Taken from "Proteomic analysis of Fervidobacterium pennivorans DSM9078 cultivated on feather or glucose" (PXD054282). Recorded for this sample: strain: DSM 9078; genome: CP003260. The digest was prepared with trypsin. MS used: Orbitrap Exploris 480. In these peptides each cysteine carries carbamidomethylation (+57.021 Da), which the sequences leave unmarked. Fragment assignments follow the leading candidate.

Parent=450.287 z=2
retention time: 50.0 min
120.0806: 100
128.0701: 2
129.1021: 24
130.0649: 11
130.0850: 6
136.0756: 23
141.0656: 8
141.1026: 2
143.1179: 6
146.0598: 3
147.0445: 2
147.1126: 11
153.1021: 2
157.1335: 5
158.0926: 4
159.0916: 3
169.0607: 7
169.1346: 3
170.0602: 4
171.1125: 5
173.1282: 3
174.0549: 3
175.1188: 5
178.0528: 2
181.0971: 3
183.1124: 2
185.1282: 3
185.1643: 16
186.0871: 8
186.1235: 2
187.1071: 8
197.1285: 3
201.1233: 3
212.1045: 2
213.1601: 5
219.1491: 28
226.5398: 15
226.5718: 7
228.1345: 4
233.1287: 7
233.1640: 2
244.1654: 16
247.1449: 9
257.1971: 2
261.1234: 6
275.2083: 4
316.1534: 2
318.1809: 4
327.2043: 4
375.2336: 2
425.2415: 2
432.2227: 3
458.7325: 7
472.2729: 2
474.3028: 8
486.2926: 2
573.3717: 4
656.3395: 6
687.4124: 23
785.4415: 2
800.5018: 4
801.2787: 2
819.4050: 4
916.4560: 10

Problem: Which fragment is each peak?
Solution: 175.1188 is y1, 375.2336 is y3, 474.3028 is y4, 573.3717 is y5, 687.4124 is y6, 800.5018 is y7, 213.1601 is b2, 327.2043 is b3, 158.0926 is y1-NH3, 185.1643 is a2

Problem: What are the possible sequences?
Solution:
- VLNVVLSR (very strong, 99%)

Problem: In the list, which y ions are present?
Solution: y1, y3, y4, y5, y6 and y7.